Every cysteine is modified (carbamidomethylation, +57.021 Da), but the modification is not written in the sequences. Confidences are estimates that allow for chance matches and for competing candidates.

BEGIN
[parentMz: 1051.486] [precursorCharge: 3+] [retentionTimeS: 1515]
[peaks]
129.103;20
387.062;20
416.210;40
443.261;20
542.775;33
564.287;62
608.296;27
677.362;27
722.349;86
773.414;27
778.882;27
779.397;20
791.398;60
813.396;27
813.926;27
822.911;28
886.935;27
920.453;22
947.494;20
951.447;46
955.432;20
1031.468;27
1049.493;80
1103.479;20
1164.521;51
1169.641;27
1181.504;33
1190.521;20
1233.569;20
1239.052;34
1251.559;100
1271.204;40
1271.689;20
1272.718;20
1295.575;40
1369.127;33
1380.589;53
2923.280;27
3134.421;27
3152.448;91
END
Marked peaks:
564.287 → y5
677.362 → y6
791.398 → y7
920.453 → y8
1049.493 → y9
1164.521 → y10
1251.559 → y11
1380.589 → y12
1103.479 → y19 2+
1190.521 → y21 2+
1369.127 → y24 2+
2923.280 → y26
416.210 → b4
773.414 → b7
947.494 → b9
542.775 → b10 2+
608.296 → b11 2+
722.349 → b13 2+
778.882 → b14 2+
886.935 → b16 2+
951.447 → b17 2+
1181.504 → b21 2+
129.103 → y1-H2O
1031.468 → y9-H2O
813.396 → b15-H2O 2+
3152.448 → prec
Best match: KTGEPLFSSHMLDLSEESDEENIGTCVK (almost certain)
Molecular formula: C132H210N34O51S2; Theoretical neutral mass: 3151.4326 Da; Explained intensity: 75%; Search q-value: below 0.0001; Stretches of unproven order: K1-T2, G3-E4, P5-F7, L12-D13, S15-E16, G24-K28

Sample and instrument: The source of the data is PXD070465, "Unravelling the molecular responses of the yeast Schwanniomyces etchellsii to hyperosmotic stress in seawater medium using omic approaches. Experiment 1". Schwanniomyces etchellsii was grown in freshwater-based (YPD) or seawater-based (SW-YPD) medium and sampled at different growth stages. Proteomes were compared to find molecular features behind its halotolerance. Sample details: organism: Schwanniomyces etchellsii; strain: CECT 11406; material: yeast cells. Proteolysis was carried out with trypsin. The spectra were recorded on TripleTOF 6600+.